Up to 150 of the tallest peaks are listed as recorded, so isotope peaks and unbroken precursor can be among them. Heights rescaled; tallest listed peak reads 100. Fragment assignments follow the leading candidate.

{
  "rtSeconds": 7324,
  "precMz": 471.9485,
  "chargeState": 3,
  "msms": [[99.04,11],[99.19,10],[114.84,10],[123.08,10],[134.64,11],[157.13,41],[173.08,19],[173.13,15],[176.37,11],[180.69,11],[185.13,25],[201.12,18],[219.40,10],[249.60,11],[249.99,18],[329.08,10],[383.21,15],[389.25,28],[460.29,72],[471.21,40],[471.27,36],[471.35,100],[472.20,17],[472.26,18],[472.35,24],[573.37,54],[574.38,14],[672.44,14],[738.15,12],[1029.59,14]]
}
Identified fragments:
* 389.25 = y3
* 460.29 = y4
* 573.37 = y5
* 672.44 = y6
* 1029.59 = y9
* 185.13 = b2
* 157.13 = a2
* 173.13 = internal LS-CO
* 201.12 = internal LS
Peptide: ALSILDEVIATIR
Est. probability: 99%
Modifications: none
Formula: C63H112N16O20
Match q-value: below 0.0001
Source protein: DNA topoisomerase 4 subunit A (parC, A0ABN3ZB44)
Taxon: Bacillus atrophaeus
Neutral mass: 1412.824 Da
Order taken from the database: A1-L2, S3-I4, L5-E7, T11-R13

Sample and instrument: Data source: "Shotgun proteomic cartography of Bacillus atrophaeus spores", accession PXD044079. The sample is from Bacillus atrophaeus ATCC 9372. Recorded for this sample: strain: ATCC 9372; material: spores; extract: SDS-PAGE single band, trypsin digest. Protein cleavage by trypsin. Spectrometer: Q Exactive HF.